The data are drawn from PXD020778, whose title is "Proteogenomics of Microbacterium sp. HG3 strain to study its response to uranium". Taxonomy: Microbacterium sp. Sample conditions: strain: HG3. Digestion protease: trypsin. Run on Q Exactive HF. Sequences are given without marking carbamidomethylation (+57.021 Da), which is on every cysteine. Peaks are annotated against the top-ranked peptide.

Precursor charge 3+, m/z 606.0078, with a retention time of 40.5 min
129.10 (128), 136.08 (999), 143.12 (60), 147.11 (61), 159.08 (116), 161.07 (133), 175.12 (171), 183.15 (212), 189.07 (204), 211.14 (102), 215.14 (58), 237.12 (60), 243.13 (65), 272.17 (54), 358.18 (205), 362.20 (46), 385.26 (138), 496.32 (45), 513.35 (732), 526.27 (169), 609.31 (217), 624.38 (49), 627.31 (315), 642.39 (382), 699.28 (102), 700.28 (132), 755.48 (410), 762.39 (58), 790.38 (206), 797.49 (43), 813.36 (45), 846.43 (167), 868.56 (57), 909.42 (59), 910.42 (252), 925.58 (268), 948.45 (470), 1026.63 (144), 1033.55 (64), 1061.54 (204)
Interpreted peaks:
147.11  y1 +K
513.35  y4 +PIR
642.39  y5 +E
755.48  y6 +L
868.56  y7 +L
925.58  y8 +G
1026.63  y9 +T
358.18  b3 +RSN
526.27  b5 +PA
627.31  b6 +T
790.38  b7 +Y
948.45  b9 +TG
1061.54  b10 +L
129.10  y1-H2O
496.32  y4-NH3
624.38  y5-H2O
609.31  b6-H2O
762.39  a7
1033.55  a10
159.08  internal TG
183.15  internal PI-CO
211.14  internal PI
215.14  internal LE-CO
243.13  internal LE
136.08  imm(Y)
Putative peptide: RSNPATYTGLLEPIRK 0.99
Molecular formula: C80H134N24O24
Calculated monoisotopic mass: 1815.0003 Da
Error: +0.7 ppm
Matched intensity: 77%
Neutral mass: 1815.002 Da
Order not shown by the fragments: R1-N3, P4-A5, P13-R15